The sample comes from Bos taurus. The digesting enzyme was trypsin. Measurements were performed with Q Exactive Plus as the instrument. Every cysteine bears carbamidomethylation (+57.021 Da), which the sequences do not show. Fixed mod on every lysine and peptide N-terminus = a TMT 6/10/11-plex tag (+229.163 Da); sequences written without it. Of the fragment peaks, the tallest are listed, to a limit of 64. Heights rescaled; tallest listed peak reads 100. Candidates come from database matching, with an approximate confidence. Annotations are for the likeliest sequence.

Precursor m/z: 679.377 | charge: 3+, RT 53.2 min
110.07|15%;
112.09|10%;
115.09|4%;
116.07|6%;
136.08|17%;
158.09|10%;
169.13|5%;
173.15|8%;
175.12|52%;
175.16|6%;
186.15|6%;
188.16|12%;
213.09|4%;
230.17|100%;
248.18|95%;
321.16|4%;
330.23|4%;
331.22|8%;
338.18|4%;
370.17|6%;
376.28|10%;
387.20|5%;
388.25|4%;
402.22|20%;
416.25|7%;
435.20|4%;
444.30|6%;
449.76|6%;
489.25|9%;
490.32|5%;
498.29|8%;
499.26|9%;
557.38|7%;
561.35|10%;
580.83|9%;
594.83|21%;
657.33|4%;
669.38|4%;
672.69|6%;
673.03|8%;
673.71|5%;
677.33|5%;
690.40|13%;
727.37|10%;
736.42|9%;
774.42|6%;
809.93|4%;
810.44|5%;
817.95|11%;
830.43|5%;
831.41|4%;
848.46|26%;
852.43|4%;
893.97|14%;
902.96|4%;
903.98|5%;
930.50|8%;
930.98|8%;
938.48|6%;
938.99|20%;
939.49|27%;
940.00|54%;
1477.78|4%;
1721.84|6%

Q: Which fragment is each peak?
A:
175.12 y1 +R
338.18 y2 +Y
848.46 y7
690.40 y10++ +SSK
817.95 y13++ +SPA
402.22 b2 +GD
489.25 b3 +S
657.33 b5 +PA
831.41 b7 +SS
594.83 b8++ +K
736.42 b11++ +PVS
158.09 y1-NH3
321.16 y2-NH3
435.20 y3-NH3
673.71 precursor-NH3+++
112.09 imm R-NH3
136.08 imm Y
230.17 tag ion

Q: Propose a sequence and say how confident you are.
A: GDSPASSKPVSINYR [0.99]

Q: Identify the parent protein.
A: Fibronectin (FN1, P07589), residues 1617 to 1631.

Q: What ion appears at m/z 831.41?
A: The peak at m/z 831.41 is the ion b7, which here means the first 7 residues (GDSPASS), charge 1+.